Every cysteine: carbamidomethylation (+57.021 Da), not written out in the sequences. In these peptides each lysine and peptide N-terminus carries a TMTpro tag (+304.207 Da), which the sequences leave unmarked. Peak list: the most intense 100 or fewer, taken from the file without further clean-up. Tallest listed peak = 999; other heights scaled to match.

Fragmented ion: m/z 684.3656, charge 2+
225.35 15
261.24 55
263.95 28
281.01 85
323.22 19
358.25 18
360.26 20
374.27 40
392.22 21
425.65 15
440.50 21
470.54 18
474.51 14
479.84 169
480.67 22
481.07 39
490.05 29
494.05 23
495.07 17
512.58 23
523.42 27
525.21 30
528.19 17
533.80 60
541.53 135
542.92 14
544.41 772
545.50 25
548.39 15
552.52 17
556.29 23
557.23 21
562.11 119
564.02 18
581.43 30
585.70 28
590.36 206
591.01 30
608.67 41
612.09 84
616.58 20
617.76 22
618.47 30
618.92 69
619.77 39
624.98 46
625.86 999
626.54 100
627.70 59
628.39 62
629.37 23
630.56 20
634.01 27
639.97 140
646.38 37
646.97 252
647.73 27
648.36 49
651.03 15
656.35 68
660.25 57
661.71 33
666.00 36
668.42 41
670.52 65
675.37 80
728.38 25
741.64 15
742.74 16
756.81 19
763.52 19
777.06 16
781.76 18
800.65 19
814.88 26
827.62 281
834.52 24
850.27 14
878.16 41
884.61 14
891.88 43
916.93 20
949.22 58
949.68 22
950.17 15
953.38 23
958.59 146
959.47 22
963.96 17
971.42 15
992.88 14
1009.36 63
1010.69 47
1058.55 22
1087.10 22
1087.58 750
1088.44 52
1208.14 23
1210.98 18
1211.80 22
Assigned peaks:
ion	m/z
b6	1087.58
b4	827.62
b5	958.59
y4	541.53
y2	281.01
b6 M+1	1088.44
b2	581.43
b3	728.38
b5 M+1	959.47
y3-H2O	392.22
Top hit: LYFVMEYV
Confidence: firm, 99%
Chemical formula: C61[13C]7H99N9[15N]2O16S | Precursor error: -0.1 ppm | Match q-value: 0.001 | Measured neutral mass: 1366.717 Da | Specificity: one end was not made by the enzyme

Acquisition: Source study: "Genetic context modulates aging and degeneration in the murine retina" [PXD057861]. Species sampled: Mus musculus. Sample conditions: material: retina; mixed conditions: nine mouse strains at 4, 12 and 18 months, both sexes, plus pooled carrier channel. Proteolytic enzyme: trypsin. Data were collected with CID fragmentation on Orbitrap Eclipse. The fragment scans are low resolution (about ±0.5 m/z).